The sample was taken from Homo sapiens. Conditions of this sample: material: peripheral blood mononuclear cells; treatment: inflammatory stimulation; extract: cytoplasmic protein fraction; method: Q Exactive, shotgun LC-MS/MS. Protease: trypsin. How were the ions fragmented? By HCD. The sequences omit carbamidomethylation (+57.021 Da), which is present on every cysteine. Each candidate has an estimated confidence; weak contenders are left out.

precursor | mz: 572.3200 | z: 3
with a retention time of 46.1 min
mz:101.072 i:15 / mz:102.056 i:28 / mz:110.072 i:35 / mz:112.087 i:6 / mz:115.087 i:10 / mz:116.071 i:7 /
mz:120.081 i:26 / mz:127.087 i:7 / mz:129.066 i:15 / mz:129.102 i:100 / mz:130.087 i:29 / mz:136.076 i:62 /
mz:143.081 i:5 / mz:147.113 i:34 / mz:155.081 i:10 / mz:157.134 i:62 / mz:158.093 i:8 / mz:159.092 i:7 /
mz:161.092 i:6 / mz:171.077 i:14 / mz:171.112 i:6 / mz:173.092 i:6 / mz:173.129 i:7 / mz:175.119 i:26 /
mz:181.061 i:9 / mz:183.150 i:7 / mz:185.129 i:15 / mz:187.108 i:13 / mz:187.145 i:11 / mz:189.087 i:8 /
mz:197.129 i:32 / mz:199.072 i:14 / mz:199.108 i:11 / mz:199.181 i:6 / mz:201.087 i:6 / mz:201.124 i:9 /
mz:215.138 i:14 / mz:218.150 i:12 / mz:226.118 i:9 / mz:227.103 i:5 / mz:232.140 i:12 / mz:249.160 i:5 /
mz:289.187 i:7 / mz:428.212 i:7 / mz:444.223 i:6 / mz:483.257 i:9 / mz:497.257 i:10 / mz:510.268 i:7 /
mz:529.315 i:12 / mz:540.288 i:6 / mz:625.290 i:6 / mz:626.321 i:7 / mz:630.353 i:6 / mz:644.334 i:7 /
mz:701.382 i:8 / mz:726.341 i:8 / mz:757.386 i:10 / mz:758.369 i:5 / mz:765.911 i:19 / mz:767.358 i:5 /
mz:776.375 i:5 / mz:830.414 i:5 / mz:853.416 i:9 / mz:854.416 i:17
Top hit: AIEVERIKAESAEAAK
Chance of being right: 90%
Modified residues: none
Monoisotopic mass: 1713.9261 Da
Error: +7.0 ppm
Protein: Guanylate-binding protein 2 (GBP2, P32456)
Location: 486-501
Taxon: Homo sapiens
Measured neutral mass: 1713.938 Da
Identified fragments:
147.113,y1 +K
218.150,y2 +A
289.187,y3 +A
776.375,y8
701.382,y13^2
765.911,y14^2 +E
185.129,b2 +AI
129.102,y1-18
130.087,y1-17
201.124,y2-17
758.369,y8-18
444.223,y9-17^2
157.134,a2
102.056,immonium E
112.087,immonium R-17